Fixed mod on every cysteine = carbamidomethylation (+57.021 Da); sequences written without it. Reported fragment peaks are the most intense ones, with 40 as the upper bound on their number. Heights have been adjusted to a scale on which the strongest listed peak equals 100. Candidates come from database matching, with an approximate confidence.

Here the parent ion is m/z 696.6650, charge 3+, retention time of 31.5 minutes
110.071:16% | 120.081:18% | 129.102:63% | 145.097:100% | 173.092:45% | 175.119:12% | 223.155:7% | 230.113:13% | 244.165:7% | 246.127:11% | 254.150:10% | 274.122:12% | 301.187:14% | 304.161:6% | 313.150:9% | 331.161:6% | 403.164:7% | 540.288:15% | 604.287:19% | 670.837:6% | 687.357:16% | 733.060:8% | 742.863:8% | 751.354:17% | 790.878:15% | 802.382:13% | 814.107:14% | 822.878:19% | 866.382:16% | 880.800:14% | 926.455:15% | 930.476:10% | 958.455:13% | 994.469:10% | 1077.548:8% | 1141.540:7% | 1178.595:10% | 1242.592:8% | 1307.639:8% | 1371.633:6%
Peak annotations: 120.08 imm. F | 145.10 a(2) | 173.09 b(2) | 175.12 y(1) | 230.11 b(3) | 246.13 internal IC-CO | 274.12 internal IC | 313.15 b(4)-H2O | 331.16 b(4) | 403.16 internal CLE | 540.29 y(5)-CH4SO | 687.36 y(6)-CH4SO | 742.86 b(13)²⁺ | 751.35 y(6) | 790.88 y(13)-CH4SO²⁺ | 802.38 y(7)-CH4SO | 822.88 y(13)²⁺ | 866.38 y(7) | 926.46 y(16)-CH4SO²⁺ | 930.48 y(8)-CH4SO | 958.46 y(16)²⁺ | 994.47 y(8) | 1077.55 y(9)-CH4SO | 1141.54 y(9) | 1178.60 y(10)-CH4SO | 1242.59 y(10) | 1307.64 y(11)-CH4SO | 1371.63 y(11)
Top candidate: TAGTICLETFKDFPQM(+15.99)GR
Confidence in the match: 99%
Modifications: oxidation on M16 | Formula: C90H142N24O29S2 | Precursor mass error: -4.0 ppm | Precursor neutral mass: 2086.973 Da

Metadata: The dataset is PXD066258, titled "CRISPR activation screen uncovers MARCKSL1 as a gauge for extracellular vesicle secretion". The sample originates from Homo sapiens. The study asks how cells balance plasma membrane budding and late endosome fusion in extracellular vesicle release, following up a CRISPRa screen that identified MARCKSL1 as a regulator of CD63 surface display. These runs are gel bands from TurboID proximity biotinylation pull-downs used to find MARCKSL1 interaction partners in human cells. Proteolytic enzyme: trypsin. Ions fragmented via HCD.